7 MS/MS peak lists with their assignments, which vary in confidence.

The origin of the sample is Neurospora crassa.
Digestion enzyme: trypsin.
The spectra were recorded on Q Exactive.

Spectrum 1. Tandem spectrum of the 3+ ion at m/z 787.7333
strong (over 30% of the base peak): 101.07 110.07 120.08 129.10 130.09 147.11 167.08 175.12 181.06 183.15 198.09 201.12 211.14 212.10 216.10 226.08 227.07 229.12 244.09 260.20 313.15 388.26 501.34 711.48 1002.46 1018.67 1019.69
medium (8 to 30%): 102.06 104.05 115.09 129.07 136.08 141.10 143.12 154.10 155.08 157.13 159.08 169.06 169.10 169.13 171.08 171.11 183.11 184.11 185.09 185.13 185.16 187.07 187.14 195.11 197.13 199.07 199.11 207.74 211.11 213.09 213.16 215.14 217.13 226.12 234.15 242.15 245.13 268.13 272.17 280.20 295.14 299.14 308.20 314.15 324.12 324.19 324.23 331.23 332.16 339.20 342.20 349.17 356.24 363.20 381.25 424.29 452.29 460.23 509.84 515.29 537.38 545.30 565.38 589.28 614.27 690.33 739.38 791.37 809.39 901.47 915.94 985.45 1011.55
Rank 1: QDPNTTEFRSS[Phospho]PPIPIIGALK (possible) or QDPNTTEFRS[Phospho]SPPIPIIGALK (unlikely) or QDPNT[Phospho]TEFRSSPPIPIIGALK (unlikely) or QDPNTT[Phospho]EFRSSPPIPIIGALK (unlikely)
Localization is not certain.
Measured neutral mass: 2360.178 Da
Annotation, taking the likeliest candidate: y1 (147.11); y2 (260.20); y3 (331.23); y4 (388.26); y5 (501.34); y7 (711.48); y7^2+ (356.24); y10 (1018.67); y10^2+ (509.84); b2 (244.09); y1-H2O (129.10); y1-NH3 (130.09); b2-H2O (226.08); b2-NH3 (227.07); b3-NH3 (324.12); a1 (101.07); a2 (216.10); a3 (313.15); int IGA (242.15); int PPI (308.20); int IPI (324.23); int PIIG (381.25); int PIIGAL (565.38); imm E (102.06); imm F (120.08)

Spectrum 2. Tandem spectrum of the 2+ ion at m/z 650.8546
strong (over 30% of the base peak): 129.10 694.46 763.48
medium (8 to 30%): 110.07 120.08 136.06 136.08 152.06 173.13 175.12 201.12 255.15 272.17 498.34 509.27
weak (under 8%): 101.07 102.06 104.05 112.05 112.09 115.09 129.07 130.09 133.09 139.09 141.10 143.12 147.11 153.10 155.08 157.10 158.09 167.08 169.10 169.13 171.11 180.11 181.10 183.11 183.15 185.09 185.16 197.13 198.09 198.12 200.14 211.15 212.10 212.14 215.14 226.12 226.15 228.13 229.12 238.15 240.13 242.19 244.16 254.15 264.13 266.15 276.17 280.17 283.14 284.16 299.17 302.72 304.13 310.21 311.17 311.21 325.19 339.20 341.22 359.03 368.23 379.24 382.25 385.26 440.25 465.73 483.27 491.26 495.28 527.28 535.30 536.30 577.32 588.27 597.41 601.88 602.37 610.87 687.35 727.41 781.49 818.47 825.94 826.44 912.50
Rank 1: [Gln->pyro-Glu]-QSIKS[Phospho]PVLLPR (confident)
Mass error: -0.4 ppm
Cleavages seen: 8 of 10
Measured neutral mass: 1299.695 Da
Annotation: y1 (175.12); y2 (272.17); y3 (385.26); y4 (498.34); y5 (597.41); y6 (694.46); y8^2+ (495.28); b4 (440.25); b5^2+ (304.13); y1-NH3 (158.09); y2-NH3 (255.15); y3-NH3 (368.23); y7-H3PO4 (763.48); y7-H3PO4^2+ (382.25); b5-H3PO4 (509.27); b8-H3PO4 (818.47); a3 (284.16); int PVL (310.21); imm Q (101.07); imm R-NH3 (112.09)

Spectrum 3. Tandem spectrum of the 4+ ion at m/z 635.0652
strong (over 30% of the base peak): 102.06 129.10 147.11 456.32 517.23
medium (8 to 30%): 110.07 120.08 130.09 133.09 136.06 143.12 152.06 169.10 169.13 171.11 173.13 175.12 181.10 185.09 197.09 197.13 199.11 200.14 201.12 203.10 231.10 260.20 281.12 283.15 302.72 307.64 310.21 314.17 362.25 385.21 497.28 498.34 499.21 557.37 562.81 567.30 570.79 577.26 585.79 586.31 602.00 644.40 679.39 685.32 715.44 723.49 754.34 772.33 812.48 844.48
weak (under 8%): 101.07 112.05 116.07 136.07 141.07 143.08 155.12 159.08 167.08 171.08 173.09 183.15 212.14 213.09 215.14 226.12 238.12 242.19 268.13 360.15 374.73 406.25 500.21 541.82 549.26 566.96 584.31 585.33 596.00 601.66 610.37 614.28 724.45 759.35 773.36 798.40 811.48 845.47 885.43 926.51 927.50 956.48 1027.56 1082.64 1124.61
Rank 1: KGSEDPASLAKT[Phospho]PTTEEASTPVLK (probable) or KGSEDPASLAKTPT[Phospho]TEEASTPVLK (unlikely)
Localization is not certain.
Mass error: +0.3 ppm
Cleavages seen: 11 of 23
Measured neutral mass: 2536.232 Da
Annotation, taking the likeliest candidate: y1 (147.11); y2 (260.20); y4 (456.32); y5 (557.37); y6 (644.40); y7 (715.44); y8 (844.48); b5 (517.23); b6 (614.28); b6^2+ (307.64); b7 (685.32); b9 (885.43); y1-H2O (129.10); y1-NH3 (130.09); y2-H2O (242.19); b2-NH3 (169.10); b5-H2O (499.21); b8-H2O (754.34); b12-H3PO4^2+ (584.31); b16-H3PO4^2+ (798.40); int PVL (310.21); int STPV (385.21); imm E (102.06)

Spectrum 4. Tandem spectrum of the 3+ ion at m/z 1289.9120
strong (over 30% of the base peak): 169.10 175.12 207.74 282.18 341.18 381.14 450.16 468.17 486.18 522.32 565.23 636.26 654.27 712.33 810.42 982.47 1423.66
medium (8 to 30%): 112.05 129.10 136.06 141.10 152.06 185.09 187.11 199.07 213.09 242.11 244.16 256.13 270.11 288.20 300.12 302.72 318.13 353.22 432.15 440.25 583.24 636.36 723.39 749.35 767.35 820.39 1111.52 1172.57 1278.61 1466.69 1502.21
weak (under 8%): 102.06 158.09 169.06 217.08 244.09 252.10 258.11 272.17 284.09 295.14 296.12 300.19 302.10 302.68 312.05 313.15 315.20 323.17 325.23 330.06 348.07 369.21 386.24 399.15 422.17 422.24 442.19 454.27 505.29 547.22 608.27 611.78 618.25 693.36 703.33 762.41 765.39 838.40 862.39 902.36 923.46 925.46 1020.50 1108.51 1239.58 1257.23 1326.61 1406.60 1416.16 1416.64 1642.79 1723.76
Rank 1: [Gln->pyro-Glu]-QGTESPALATSSTPDKPAS[Phospho]LAAGNEPSQEGDSSNPHIR (confident)
Mass error: -2.3 ppm
Cleavages seen: 21 of 37
Measured neutral mass: 3866.714 Da
Annotation: y1 (175.12); y2 (288.20); y4 (522.32); y5 (636.36); y6 (723.39); y7 (810.42); y8 (925.46); y9 (982.47); y10 (1111.52); y11 (1239.58); y12 (1326.61); y13 (1423.66); y13^2+ (712.33); y16 (1723.76); y16^2+ (862.39); b2 (169.06); b3 (270.11); b4 (399.15); b5 (486.18); b6 (583.24); b7 (654.27); b8 (767.35); b9 (838.40); y1-NH3 (158.09); y4-NH3 (505.29); y11-NH3^2+ (611.78); y13-H2O^2+ (703.33); y23-H3PO4^2+ (1172.57); y25-H3PO4^2+ (1278.61); y28-H3PO4^2+ (1416.16); y29-H3PO4^2+ (1466.69); y30-H3PO4^2+ (1502.21); y33-H3PO4^2+ (1642.79); b3-H2O (252.10); b4-H2O (381.14); b5-H2O (468.17); b6-H2O (565.23); b7-H2O (636.26); b8-H2O (749.35); b9-H2O (820.39); a3 (242.11); int PA-CO (141.10); int PA (169.10); int SP (185.09); int ES-H2O (199.07); int PD (213.09); int ES (217.08); int NE (244.09); int SPA (256.13); int QE (258.11); int PAL (282.18); int EGD-H2O (284.09); int PSQ-H2O (295.14); int TES-H2O (300.12); int EGD (302.10); int PSQ (313.15); int TES (318.13); int PDK (341.18); int PALA (353.22); int SPAL (369.21); int EPSQ (442.19); int PALAT (454.27); imm E (102.06)

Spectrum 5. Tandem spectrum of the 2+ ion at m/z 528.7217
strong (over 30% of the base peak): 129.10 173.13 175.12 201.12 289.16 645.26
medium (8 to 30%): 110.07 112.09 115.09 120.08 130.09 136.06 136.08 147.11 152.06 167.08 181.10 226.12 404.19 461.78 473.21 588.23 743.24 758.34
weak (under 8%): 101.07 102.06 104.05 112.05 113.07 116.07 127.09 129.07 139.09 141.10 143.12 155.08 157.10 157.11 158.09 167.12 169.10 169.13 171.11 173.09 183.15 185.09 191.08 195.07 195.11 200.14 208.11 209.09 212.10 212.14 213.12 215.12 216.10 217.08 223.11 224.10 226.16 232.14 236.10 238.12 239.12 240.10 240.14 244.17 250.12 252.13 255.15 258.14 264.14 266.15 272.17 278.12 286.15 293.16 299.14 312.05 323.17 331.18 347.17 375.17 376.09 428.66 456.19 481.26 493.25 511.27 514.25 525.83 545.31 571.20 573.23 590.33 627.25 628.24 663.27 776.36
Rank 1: SLIGDS[Phospho]DGGR (confident)
Mass error: +0.4 ppm
Cleavages seen: 6 of 9
Measured neutral mass: 1055.429 Da
Annotation: y1 (175.12); y2 (232.14); y3 (289.16); y4 (404.19); y7 (743.24); y8^2+ (428.66); b2 (201.12); y1-H2O (157.11); y1-NH3 (158.09); y2-NH3 (215.12); y5-H3PO4 (473.21); y6-H3PO4 (588.23); y7-H3PO4 (645.26); y8-H3PO4 (758.34); a2 (173.13); int IG-CO (143.12); int IG (171.11); imm R-NH3 (112.09)

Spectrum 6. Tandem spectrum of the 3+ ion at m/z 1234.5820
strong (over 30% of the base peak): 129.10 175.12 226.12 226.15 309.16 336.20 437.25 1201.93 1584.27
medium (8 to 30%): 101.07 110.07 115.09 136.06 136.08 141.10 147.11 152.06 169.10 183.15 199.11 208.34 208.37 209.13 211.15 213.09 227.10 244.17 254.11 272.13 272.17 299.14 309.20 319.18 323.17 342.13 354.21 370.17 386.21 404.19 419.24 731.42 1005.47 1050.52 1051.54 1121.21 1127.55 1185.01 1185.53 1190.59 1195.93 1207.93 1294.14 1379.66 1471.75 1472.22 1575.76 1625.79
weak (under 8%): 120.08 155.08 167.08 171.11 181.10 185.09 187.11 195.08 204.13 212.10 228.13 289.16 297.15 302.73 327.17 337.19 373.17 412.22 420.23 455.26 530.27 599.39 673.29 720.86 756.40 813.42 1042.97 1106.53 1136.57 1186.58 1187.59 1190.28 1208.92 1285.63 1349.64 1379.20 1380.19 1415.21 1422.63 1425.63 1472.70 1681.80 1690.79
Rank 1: KPQT[Phospho]PQGGAGLPGRPVQQAAGGGYGGGATPTNYGSPGGR (likely)
Measured neutral mass: 3700.724 Da
Annotation: y1 (175.12); y3 (289.16); y4 (386.21); y6 (530.27); y8^2+ (404.19); y10 (1005.47); y11 (1106.53); y28^2+ (1294.14); y35^2+ (1584.27); b2 (226.15); b3 (354.21); y35-NH3^2+ (1575.76); y36-H3PO4^2+ (1625.79); b2-NH3 (209.13); b3-H2O (336.20); b3-NH3^2+ (169.10); b4-H3PO4 (437.25); precursor-H3PO4^3+ (1201.93); int PGG (212.10); int GSPG (299.14); int GATP (327.17); imm Q (101.07); imm Y (136.08)

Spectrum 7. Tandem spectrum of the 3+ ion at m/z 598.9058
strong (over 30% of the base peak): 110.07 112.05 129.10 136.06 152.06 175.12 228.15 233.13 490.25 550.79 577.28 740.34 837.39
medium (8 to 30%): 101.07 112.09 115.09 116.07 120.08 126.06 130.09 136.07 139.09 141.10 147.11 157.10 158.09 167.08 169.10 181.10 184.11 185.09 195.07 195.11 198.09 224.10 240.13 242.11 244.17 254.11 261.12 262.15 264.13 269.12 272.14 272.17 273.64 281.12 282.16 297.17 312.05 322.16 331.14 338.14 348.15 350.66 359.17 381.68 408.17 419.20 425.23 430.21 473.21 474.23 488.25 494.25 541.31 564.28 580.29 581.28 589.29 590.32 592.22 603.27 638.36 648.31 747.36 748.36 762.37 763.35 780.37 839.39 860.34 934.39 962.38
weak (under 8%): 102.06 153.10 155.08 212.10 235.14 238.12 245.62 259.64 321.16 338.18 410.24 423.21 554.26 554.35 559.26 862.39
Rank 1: RAS[Phospho]QS[Phospho]PGNPYSPSMR (confident)
Mass error: -0.1 ppm
Cleavages seen: 6 of 14
Measured neutral mass: 1793.696 Da
Annotation: y1 (175.12); y4 (490.25); y4^2+ (245.62); y5 (577.28); y6 (740.34); y7 (837.39); y7^2+ (419.20); b2 (228.15); y1-NH3 (158.09); y4-NH3 (473.21); y5-H2O (559.26); b3-H3PO4 (297.17); b4-H3PO4 (425.23); b5-H3PO4 (592.22); b8-H3PO4 (860.34); int PGN (269.12); int PYS (348.15); imm Q (101.07); imm R-NH3 (112.09); imm Y (136.07)